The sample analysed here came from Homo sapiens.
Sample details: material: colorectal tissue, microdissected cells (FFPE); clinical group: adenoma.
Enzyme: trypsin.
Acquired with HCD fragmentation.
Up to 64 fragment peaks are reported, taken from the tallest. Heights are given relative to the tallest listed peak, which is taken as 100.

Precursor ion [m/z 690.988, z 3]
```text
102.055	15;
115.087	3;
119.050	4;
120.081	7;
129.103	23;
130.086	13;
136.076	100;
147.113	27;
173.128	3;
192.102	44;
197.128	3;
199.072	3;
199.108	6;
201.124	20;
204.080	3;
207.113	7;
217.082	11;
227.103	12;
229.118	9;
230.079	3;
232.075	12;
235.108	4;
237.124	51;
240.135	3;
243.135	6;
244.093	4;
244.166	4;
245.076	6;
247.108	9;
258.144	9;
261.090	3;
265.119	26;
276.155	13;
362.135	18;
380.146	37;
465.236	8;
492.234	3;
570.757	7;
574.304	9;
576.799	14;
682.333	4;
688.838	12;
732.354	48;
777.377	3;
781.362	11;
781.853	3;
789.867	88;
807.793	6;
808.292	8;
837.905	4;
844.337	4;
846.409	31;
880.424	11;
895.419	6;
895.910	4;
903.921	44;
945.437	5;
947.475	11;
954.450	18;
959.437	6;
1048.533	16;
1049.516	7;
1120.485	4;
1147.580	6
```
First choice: YTDLN[+0.9840]SNDVTGLRESEEK
Confidence: almost certain
Alternatives: none
Formula: C85H135N23O37 | Calculated mass: 2069.9389 Da | Share of listed intensity explained: 77% | Backbone bonds with an ion: 13 of 17 | From protein: Pre-mRNA-splicing regulator WTAP (WTAP, Q15007) | Position in protein: 44-61
Explained peaks: 147.113 is y1, 276.155 is y2, 492.234 is y4, 777.377 is y6, 947.475 is y8, 1048.533 is y9, 574.304 is y10^2, 688.838 is y12^2, 732.354 is y13^2, 789.867 is y14^2, 846.409 is y15^2, 903.921 is y16^2, 954.450 is y17^2, 265.119 is b2, 380.146 is b3, 129.103 is y1-H2O, 130.086 is y1-NH3, 258.144 is y2-H2O, 465.236 is y8-H2O^2, 837.905 is y15-NH3^2, 895.419 is y16-NH3^2, 945.437 is y17-H2O^2, 247.108 is b2-H2O, 362.135 is b3-H2O, 781.362 is b14-H2O^2, 781.853 is b14-NH3^2, 237.124 is a2, 173.128 is VT-CO internal, 199.072 is TD-H2O internal, 201.124 is VT internal, 217.082 is TD internal, 229.118 is DL internal, 230.079 is ND internal, 102.055 is Imm-E, 136.076 is Imm-Y